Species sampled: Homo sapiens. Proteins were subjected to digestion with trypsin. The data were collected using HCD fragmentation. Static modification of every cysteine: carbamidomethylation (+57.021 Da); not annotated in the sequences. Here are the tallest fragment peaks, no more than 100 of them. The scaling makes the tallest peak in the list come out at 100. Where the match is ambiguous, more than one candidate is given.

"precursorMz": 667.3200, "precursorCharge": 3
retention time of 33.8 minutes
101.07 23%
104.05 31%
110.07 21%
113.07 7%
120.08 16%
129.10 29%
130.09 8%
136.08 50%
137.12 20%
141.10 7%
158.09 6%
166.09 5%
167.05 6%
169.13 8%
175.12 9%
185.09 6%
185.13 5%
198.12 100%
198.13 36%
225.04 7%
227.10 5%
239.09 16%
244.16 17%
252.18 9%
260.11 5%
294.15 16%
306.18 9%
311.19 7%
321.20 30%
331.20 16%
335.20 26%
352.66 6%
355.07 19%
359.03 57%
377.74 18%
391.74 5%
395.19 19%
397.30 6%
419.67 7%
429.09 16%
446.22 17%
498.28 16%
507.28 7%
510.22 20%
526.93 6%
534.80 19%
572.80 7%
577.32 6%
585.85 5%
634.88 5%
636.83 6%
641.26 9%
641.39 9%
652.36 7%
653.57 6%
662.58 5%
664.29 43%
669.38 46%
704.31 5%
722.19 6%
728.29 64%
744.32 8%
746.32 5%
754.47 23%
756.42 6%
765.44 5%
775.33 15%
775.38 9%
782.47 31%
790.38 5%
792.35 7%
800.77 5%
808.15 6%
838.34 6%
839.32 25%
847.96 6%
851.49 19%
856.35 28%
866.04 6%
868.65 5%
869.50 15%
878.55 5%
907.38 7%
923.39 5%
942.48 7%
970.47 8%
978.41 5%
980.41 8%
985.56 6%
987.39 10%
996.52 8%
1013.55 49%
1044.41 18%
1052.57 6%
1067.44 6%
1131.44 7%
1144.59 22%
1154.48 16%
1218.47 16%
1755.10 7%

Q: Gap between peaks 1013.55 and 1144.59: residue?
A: A gap of 131.04 fits methionine (M), residue mass 131.04.

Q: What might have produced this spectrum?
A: KGRPMVISSGMQSMDTM[+15.9949]K [near certain, 99%]

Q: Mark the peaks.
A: 728.29 -> y6+, 1013.55 -> b10+, 669.38 -> b6+, 664.29 -> y6-CH4SO+, 782.47 -> b7+, 104.05 -> imm M, 129.10 -> y1-H2O+, 856.35 -> y7+, 335.20 -> b6++, 839.32 -> y7-NH3+, 101.07 -> imm Q, 754.47 -> a7+, 1144.59 -> b11+, 510.22 -> y4+, 851.49 -> b8-H2O+, 395.19 -> y3+, 1044.41 -> y9+, 446.22 -> y4-CH4SO+, 498.28 -> b10-H2O++, 331.20 -> y3-CH4SO+, 1218.47 -> y11+, 294.15 -> y2+, 1154.48 -> y11-CH4SO+, 869.50 -> b8+, 987.39 -> y8+, 641.26 -> y5+, 641.39 -> a6+, 980.41 -> y9-CH4SO+, 996.52 -> b10-NH3+, 130.09 -> y1-NH3+, 1131.44 -> y10+, 572.80 -> b11++, 507.28 -> b10++, 792.35 -> y7-CH4SO+, 652.36 -> b6-NH3+, 419.67 -> y7-H2O++, 985.56 -> a10+, 838.34 -> y7-H2O+, 636.83 -> b12++, 1067.44 -> y10-CH4SO+, 923.39 -> y8-CH4SO+, 765.44 -> b7-NH3+, 391.74 -> b7++

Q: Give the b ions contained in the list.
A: b6, b7, b8, b10, b11 and b12.

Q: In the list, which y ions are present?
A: y2, y3, y4, y5, y6, y7, y8, y9, y10 and y11.

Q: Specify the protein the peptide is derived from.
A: N-acetylneuraminate-9-phosphate synthase (NANS, Q9NR45), residues 149 to 166.

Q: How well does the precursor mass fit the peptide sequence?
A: The calculated value is m/z 667.3192, and the resulting error is +1.1 ppm.